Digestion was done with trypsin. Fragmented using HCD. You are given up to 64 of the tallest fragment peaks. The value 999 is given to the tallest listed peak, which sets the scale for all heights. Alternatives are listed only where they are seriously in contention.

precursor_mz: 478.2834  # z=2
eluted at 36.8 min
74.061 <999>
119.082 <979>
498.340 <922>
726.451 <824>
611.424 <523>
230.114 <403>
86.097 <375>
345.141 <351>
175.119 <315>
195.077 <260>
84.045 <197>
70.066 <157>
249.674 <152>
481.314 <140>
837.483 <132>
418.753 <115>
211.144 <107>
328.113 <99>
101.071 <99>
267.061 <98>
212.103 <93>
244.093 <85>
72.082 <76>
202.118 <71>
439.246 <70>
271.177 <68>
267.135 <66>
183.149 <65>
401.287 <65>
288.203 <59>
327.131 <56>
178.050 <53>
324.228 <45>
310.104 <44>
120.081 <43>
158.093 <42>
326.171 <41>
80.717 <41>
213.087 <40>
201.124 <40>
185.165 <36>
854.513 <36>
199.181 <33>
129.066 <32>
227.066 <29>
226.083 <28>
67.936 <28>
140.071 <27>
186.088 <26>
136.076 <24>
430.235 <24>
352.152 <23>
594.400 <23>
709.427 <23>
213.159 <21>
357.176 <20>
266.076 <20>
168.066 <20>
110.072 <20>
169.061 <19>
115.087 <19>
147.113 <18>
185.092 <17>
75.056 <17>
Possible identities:
#1 TQDLPLIR: 0.99
Theoretical neutral mass: 954.5498 Da | Precursor error: +2.5 ppm | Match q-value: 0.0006
Annotated peaks: 175.119 y1 +R | 288.203 y2 +I | 401.287 y3 +L | 498.340 y4 +P | 249.674 y4++ | 611.424 y5 +L | 726.451 y6 +D | 854.513 y7 +Q | 230.114 b2 +TQ | 345.141 b3 +D | 158.093 y1-NH3 | 271.177 y2-NH3 | 481.314 y4-NH3 | 594.400 y5-NH3 | 709.427 y6-NH3 | 837.483 y7-NH3 | 418.753 y7-H2O++ | 212.103 b2-H2O | 213.087 b2-NH3 | 327.131 b3-H2O | 328.113 b3-NH3 | 74.061 a1 | 202.118 a2 | 183.149 LP-CO internal | 211.144 LP internal | 244.093 QD internal | 324.228 LPL internal | 326.171 DLP internal | 357.176 QDL internal | 70.066 Imm-P | 84.045 Imm-Q-NH3 | 86.097 Imm-L/I | 101.071 Imm-Q